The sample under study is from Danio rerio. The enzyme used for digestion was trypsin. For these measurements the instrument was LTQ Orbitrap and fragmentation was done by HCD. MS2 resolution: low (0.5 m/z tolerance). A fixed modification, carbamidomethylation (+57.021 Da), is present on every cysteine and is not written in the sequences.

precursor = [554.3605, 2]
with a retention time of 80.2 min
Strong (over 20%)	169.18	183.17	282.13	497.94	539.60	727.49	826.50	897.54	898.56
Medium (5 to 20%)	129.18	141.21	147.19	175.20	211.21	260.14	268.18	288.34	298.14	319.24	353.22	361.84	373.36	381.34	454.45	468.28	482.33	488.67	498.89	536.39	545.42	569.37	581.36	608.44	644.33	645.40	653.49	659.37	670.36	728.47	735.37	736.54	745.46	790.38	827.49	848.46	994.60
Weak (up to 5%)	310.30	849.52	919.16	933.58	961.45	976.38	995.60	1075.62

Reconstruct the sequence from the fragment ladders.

With a charge of 2+, the precursor at m/z 554.3605 amounts to 1106.706 Da as a neutral molecule.

From the C-terminus, the y series, with water plus one proton (19.018) as its origin:
y1 147.19: +128.17 = K/Q
y2 260.14: +112.95 = L/I
y3 373.36: +113.22 = L/I
y5 569.37: +196.01 = a gap (could be P + V, in either order)
y6 670.36: +100.99 = T
y7 727.49: +57.13 = G
y8 826.50: +99.01 = V
y9 897.54: +71.04 = A
y10 994.60: +97.06 = P
MH+ exceeds the last y ion by 113.11, corresponding to L/I

b series, N-terminal residue first, counted from a proton (1.007):
b2 211.21: +210.20 = a gap (could be L/I + P, in either order)
b3 282.13: +70.92 = A
b4 381.34: +99.21 = V
b? 735.37: +354.03 = residues not identified by this step
b? 848.46: +113.09 = L/I
b? 961.45: +112.99 = L/I
The whole peptide (MH+ - H2O) lies 128.25 above the last b ion, matching K/Q

These steps get as far as LPAVGT<196.01>LL(K/Q), leaving the gaps open. L = Leu or Ile.

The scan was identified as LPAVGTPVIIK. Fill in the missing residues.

- PV: calculated 196.121, observed 196.01
Its calculated mass is 1106.706 Da, and the precursor gives 1106.706.

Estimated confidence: 99%
Ions assigned: 129.18 -> y1-H2O, 147.19 -> y1, 183.17 -> a2, 211.21 -> b2, 260.14 -> y2, 282.13 -> b3, 353.22 -> a4, 373.36 -> y3, 381.34 -> b4, 497.94 -> y10++, 545.42 -> precursor-H2O++, 569.37 -> y5, 608.44 -> a7, 653.49 -> y6-NH3, 670.36 -> y6, 727.49 -> y7, 728.47 -> y7 isotope, 735.37 -> b8, 736.54 -> b8 isotope, 826.50 -> y8, 827.49 -> y8 isotope, 848.46 -> b9, 849.52 -> b9 isotope, 897.54 -> y9, 898.56 -> y9 isotope, 933.58 -> a10, 961.45 -> b10, 994.60 -> y10, 995.60 -> y10 isotope